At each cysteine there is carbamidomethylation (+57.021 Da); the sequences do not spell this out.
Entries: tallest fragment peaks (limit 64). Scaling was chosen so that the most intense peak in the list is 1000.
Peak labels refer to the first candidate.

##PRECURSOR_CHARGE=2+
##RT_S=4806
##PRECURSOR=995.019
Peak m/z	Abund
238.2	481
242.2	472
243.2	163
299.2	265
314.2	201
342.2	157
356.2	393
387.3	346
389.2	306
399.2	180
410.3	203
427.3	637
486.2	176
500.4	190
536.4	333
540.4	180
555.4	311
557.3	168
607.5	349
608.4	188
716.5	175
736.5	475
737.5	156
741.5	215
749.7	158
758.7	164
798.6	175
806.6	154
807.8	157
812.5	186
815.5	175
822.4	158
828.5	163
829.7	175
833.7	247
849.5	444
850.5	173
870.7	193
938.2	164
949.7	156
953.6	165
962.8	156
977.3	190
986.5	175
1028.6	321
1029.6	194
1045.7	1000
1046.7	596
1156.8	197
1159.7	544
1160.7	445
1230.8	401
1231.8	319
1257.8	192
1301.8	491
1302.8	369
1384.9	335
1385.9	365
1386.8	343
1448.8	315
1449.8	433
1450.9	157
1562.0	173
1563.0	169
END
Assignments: b3-H2O at 238.2, y3 at 387.3, b5-H2O or y9++ at 486.2, y4 at 500.4, y7 at 741.5, b8-H2O at 815.5, b8 at 833.7, y8 at 870.7, y9-H2O at 953.6, y10 at 1028.6, y10 13C at 1029.6, y11 at 1156.8, y12 at 1257.8
Top candidate: AALTFVETQGTEGLALPDR
Conf.: 0.95
Modifications: none; Molecular formula: C87H141N23O30; Matched intensity: 17%; Bonds covered: 7 of 18; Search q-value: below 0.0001; Source protein: Kinesin motor domain-containing protein (TGME49_267370, S8EYX5); Location: 325-343; Neutral mass: 1988.023 Da

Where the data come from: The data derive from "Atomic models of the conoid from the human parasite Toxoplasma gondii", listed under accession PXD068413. Material from Toxoplasma gondii was analysed. Cleavage enzyme: trypsin. The experiment used Orbitrap Eclipse as its mass spectrometer. Fragment masses are of low resolution, good to about 0.5 m/z.